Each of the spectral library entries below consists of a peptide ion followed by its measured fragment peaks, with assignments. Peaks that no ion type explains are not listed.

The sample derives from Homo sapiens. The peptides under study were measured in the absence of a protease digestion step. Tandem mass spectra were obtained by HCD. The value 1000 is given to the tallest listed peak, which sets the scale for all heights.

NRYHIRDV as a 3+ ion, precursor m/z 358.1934
110.072 <1000> "immonium H"; 112.087 <72> "immonium R-NH3"; 136.076 <499> "immonium Y"; 254.125 <271> "b2-NH3"; 271.151 <386> "b2"; 320.182 <73> "y5²⁺"; 389.215 <304> "y3"; 406.222 <113> "a3"; 434.214 <199> "b3"; 479.765 <65> "y7²⁺"
502.299 <458> "y4"; 543.283 <71> "a4"; 571.277 <226> "b4"; 639.359 <84> "y5"
Conf.: almost certain, 99%